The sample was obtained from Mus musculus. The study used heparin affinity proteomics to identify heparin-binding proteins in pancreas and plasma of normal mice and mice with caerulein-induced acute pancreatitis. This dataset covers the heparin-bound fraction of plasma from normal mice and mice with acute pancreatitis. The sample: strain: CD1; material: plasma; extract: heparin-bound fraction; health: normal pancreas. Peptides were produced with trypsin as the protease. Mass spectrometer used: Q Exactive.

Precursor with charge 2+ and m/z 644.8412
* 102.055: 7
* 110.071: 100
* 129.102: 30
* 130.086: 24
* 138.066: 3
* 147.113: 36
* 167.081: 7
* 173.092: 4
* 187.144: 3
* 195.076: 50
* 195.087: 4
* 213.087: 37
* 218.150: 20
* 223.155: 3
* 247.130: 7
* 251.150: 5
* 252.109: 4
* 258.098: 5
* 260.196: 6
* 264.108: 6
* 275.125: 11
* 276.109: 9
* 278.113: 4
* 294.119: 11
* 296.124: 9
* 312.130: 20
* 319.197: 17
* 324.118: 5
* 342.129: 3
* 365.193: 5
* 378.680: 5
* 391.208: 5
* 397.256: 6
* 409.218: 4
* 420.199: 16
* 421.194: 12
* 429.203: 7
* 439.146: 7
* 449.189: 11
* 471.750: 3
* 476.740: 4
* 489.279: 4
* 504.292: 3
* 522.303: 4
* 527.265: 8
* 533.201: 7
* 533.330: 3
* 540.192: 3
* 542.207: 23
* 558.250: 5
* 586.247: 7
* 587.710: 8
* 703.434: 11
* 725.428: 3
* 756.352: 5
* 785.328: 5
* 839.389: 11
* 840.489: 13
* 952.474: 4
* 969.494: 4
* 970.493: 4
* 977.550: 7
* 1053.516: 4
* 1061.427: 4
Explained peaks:
m/z 147.113: y_1 +K
m/z 218.150: y_2 +A
m/z 319.197: y_3 +T
m/z 533.330: y_5 +TI
m/z 703.434: y_7 +GL
m/z 840.489: y_8 +H
m/z 977.550: y_9 +H
m/z 489.279: y_9++
m/z 312.130: b_3 +SSH
m/z 449.189: b_4 +H
m/z 586.247: b_5 +H
m/z 756.352: b_7 +GL
m/z 378.680: b_7++
m/z 429.203: b_8++ +T
m/z 970.493: b_9 +I
m/z 129.102: y_1-H2O
m/z 130.086: y_1-NH3
m/z 294.119: b_3-H2O
m/z 839.389: b_8-H2O
m/z 420.199: b_8-H2O++
m/z 952.474: b_9-H2O
m/z 476.740: b_9-H2O++
m/z 1053.516: b_10-H2O
m/z 527.265: b_10-H2O++
m/z 421.194: a_4
m/z 558.250: a_5
m/z 173.092: int. TA
m/z 195.087: int. HG
m/z 247.130: int. HH-CO
m/z 275.125: int. HH
m/z 409.218: int. HGLT
m/z 110.071: imm. H
Possible identities:
1. SSHHHGLTITAK (prob. 0.99)
Explained intensity: 63%
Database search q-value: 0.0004
Protein: Protein AMBP (Ambp, Q07456)
Measured neutral mass: 1287.668 Da